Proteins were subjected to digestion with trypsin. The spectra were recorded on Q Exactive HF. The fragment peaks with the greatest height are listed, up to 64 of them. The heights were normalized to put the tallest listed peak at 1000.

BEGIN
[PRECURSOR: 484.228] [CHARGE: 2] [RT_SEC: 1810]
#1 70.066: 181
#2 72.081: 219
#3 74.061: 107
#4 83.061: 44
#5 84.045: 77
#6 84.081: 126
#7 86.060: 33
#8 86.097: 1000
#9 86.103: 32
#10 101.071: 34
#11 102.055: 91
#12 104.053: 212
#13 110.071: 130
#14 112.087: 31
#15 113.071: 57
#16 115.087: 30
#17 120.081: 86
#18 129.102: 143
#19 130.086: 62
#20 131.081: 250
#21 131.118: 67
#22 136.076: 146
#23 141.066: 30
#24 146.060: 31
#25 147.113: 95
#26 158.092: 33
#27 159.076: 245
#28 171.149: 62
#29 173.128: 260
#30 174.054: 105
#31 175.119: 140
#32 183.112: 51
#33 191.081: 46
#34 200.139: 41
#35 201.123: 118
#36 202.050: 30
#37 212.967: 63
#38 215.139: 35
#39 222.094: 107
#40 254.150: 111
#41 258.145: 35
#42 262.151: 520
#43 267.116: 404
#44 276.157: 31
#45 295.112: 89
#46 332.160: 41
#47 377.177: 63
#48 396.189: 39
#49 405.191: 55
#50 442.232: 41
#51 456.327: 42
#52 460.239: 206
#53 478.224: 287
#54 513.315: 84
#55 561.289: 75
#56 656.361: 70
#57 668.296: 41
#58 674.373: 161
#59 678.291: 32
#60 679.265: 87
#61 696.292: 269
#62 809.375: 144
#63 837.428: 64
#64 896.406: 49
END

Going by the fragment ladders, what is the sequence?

Precursor: m/z 484.228; charge: 2+; neutral mass: 966.441 Da.

y ladder as read from the C-terminus, with water plus a proton (19.018) as the base:
y1 175.119: +156.101 = R
y2 262.151: +87.032 = S
y3 377.177: +115.026 = D
y4 478.224: +101.047 = T
y(n) 696.292: +218.068 = a mass that would fit A + M(+15.99), or M + S
y(n) 809.375: +113.083 = L/I
y(n) 896.406: +87.031 = S
Difference between MH+ and the last y ion: 71.04 = A

Putting the steps together: ASL<218.068>TDSR. This is not a full sequence. L = Leu or Ile.

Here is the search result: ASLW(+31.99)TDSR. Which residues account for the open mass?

- W(+31.99): calculated 218.069, observed 218.068
Its calculated mass is 966.441 Da, and the precursor gives 966.441.

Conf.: 90%
Fragment matches: imm. T = 74.061, imm. L/I = 86.097, imm. R-NH3 = 112.087, a2 = 131.081, b2-H2O = 141.066, y1-NH3 = 158.092, b2 = 159.076, int SL-CO = 173.128, y1 = 175.119, int SL-H2O = 183.112, int SL = 201.123, b3-H2O = 254.150, y2 = 262.151, int LW(+31.99) = 332.160, y3 = 377.177, y6-H2O 2+ = 396.189, y6 2+ = 405.191, y4 = 478.224, y5-H2O = 678.291, y5-NH3 = 679.265, y5 = 696.292, y6 = 809.375, y7 = 896.406